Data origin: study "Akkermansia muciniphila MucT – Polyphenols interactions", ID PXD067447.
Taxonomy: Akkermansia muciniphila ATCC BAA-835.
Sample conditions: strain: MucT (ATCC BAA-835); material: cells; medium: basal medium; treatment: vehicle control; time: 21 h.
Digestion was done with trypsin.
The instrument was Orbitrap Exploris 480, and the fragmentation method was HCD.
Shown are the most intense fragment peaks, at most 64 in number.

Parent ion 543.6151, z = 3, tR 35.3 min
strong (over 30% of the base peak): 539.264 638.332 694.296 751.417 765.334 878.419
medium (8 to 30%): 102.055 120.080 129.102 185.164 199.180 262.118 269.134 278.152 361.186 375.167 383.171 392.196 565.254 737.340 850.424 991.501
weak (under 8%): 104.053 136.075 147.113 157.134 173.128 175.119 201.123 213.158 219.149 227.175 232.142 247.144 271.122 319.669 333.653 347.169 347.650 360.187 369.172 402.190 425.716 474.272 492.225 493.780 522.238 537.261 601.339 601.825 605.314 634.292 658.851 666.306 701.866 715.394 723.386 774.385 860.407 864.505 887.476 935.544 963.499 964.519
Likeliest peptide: MRNYEALIVFNMK - 0.99
Modifications: none
Theoretical neutral mass: 1627.8215 Da
Cleavages seen: 10 of 12
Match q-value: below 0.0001
Protein match: Small ribosomal subunit protein bS6 (rpsF, B2UL25)
Organism: Akkermansia muciniphila
Fragment matches: b_6 (765.334), y_5 (638.332), b_7 (878.419), y_4 (539.264), y_6 (751.417), b_5 (694.296), a_7 (850.424), y_3 (392.196), internal-VFN (361.186), a_6 (737.340), internal-LI-CO (199.180), y_2 (278.152), b_4 (565.254), internal-FN (262.118), b_8 (991.501), y_3-NH3 (375.167), b_6++ (383.171), internal-IV-CO (185.164), y_1-H2O (129.102), imm E (102.055), imm F (120.080), y_7 (864.505), imm Y (136.075), b_5++ (347.650), y_1 (147.113), b_3 (402.190), internal-LI (227.175), a_5 (666.306), y_8 (935.544), internal-IV (213.158), imm M (104.053), y_4-NH3 (522.238), a_4 (537.261), internal-VF-CO (219.149), y_5++ (319.669), internal-VF (247.144), internal-IVFN (474.272), y_10-H2O++ (605.314), b_2-NH3 (271.122), b_7-H2O (860.407), internal-VFNM (492.225)